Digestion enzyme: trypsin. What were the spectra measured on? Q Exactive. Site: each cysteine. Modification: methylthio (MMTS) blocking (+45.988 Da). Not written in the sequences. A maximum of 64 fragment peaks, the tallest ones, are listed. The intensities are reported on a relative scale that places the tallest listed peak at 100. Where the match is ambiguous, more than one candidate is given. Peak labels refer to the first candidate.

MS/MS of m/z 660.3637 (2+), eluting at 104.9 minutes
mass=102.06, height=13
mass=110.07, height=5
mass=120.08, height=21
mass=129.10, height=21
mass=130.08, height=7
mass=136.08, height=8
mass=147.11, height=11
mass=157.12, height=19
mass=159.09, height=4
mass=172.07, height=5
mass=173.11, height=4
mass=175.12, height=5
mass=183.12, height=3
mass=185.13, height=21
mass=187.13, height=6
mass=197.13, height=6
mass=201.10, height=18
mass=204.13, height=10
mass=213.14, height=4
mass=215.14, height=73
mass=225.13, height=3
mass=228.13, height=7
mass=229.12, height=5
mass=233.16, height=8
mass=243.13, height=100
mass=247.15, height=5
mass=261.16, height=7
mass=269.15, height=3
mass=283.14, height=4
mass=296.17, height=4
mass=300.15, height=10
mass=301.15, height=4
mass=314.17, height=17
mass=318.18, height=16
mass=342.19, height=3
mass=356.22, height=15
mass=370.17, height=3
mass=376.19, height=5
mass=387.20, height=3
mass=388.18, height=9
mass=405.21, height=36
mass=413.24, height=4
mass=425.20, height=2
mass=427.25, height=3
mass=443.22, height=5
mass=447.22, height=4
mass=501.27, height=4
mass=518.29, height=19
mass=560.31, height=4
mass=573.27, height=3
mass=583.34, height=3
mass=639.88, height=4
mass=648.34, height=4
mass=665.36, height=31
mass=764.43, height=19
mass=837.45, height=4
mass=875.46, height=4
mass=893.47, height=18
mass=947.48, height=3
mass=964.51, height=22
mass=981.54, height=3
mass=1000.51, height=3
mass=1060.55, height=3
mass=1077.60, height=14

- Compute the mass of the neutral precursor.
  1318.713 Da, obtained as 2 × (m/z − 1.00728).

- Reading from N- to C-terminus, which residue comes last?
  Lysine (K).

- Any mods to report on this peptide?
  The answer is no.

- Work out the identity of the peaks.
  102.06 [imm E], 120.08 [imm F], 129.10 [y1-18], 147.11 [y1], 172.07 [internal-NG], 204.13 [y2], 215.14 [a2], 225.13 [b2-18], 229.12 [internal-EV], 233.16 [internal-FL-28], 243.13 [b2], 247.15 [internal-VF], 261.16 [internal-FL], 300.15 [internal-AEV], 301.15 [y3-17], 314.17 [internal-ELA], 318.18 [y3], 356.22 [b3], 376.19 [internal-EVF], 387.20 [y4-18], 388.18 [y4-17], 405.21 [y4], 413.24 [internal-LAEV], 427.25 [b4], 447.22 [internal-AEVF], 501.27 [y5-17], 518.29 [y5], 648.34 [y6-17], 665.36 [y6], 764.43 [y7], 875.46 [y8-18], 893.47 [y8], 947.48 [y9-17], 964.51 [y9], 1077.60 [y10]

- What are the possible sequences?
  * LELAEVFLSNGK (prob. 99%)

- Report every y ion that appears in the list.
  y1, y2, y3, y4, y5, y6, y7, y8, y9 and y10.